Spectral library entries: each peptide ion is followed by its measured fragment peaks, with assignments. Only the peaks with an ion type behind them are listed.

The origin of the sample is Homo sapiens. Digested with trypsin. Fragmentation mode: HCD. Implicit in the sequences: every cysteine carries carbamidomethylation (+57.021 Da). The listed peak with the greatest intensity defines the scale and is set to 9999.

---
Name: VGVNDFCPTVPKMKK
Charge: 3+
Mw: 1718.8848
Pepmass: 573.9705
msms:
- [1088.59, 1708, "y9"]
- [928.56, 5405, "y8"]
- [910.56, 587, "y8-H2O"]
- [730.46, 1110, "y6"]
- [654.36, 719, "int. PTVPKM"]
- [631.40, 9999, "y5"]
- [544.80, 615, "y9++"]
- [537.18, 718, "int. NDFC"]
- [485.29, 2268, "int. PKMK"]
- [485.24, 798, "b5"]
- [464.79, 920, "y8++"]
- [423.13, 731, "int. DFC"]
- [406.25, 1110, "y3"]
- [386.17, 1036, "int. GVND"]
- [377.15, 2553, "int. NDF"]
- [359.14, 596, "int. CPT"]
- [357.20, 1554, "int. PKM"]
- [329.15, 771, "int. VND"]
- [308.11, 1030, "int. FC"]
- [275.21, 1283, "y2"]
- [260.14, 898, "int. KM"]
- [230.08, 2341, "int. ND"]
- [226.15, 3137, "int. PK"]
- [199.11, 628, "int. PT"]
- [181.10, 599, "int. PT-H2O"]
- [157.10, 2668, "b2"]
- [147.11, 2081, "y1"]
- [133.04, 2384, "imm(C(cam))"]
- [130.09, 1104, "y1-NH3"]
- [129.10, 5361, "a2"]
- [120.08, 2578, "imm(F)"]
P(correct): 0.99

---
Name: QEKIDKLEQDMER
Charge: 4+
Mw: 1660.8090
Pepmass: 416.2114
msms:
- [920.42, 876, "y7"]
- [807.33, 1882, "y6"]
- [725.39, 827, "b6-NH3"]
- [678.29, 1665, "y5"]
- [661.26, 1808, "y5-NH3"]
- [614.32, 1195, "b5"]
- [605.80, 1815, "b10-NH3++"]
- [597.29, 4074, "b5-NH3"]
- [550.23, 5048, "y4"]
- [492.77, 1460, "b8++"]
- [484.27, 1285, "b8-NH3++"]
- [482.26, 2296, "b4-NH3"]
- [435.20, 7333, "y3"]
- [419.74, 861, "b7-NH3++"]
- [369.18, 814, "b3-NH3"]
- [304.16, 9999, "y2"]
- [287.13, 817, "y2-NH3"]
- [286.15, 2854, "y2-H2O"]
- [244.13, 735, "int. DK"]
- [240.10, 1031, "b2-H2O"]
- [175.12, 5561, "y1"]
P(correct): 0.99